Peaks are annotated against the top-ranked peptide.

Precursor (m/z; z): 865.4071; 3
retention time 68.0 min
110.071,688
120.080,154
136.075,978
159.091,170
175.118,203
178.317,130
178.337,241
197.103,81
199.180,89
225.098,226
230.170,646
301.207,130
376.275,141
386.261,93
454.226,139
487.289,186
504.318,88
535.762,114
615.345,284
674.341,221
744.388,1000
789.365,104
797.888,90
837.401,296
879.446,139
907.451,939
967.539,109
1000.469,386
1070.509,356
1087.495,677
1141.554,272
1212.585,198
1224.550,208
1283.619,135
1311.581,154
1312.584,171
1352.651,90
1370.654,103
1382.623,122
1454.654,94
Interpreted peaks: 175.12 (y1 +R), 674.34 (y5), 837.40 (y6 +Y), 1000.47 (y7 +Y), 1087.50 (y8 +S), 1224.55 (y9 +H), 1311.58 (y10 +S), 1382.62 (y11 +A), 301.21 (b1 +(tmt)-A), 487.29 (b2 +W), 615.35 (b3 +Q), 744.39 (b4 +E), 907.45 (b5 +Y), 1070.51 (b6 +Y), 1141.55 (b7 +A), 1212.59 (b8 +A), 1283.62 (b9 +A), 1370.65 (b10 +S), 797.89 (b12++ +HS), 1352.65 (b10-H2O), 789.37 (b12-NH3++), 197.10 (int(SH-CO)), 225.10 (int(SH)), 110.07 (imm. H), 136.08 (imm. Y), 159.09 (imm. W), 230.17 (cleaved tag), 1312.58 (y10 iso1)
Peptide: (tmt)-AWQEYYAAASHSYYWNAQR 0.99
Mods: a TMT 6/10/11-plex tag on the N-terminus | Calculated monoisotopic mass: 2593.1978 Da | Mass error: +0.7 ppm | Matched intensity: 86% | Cleavages seen: 15 of 18 | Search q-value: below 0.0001 | Neutral mass: 2593.199 Da

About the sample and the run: Source species: Homo sapiens. The sample: material: cultured cells. Proteolytic enzyme: trypsin. Instrument and fragmentation method: Orbitrap Fusion Lumos, HCD.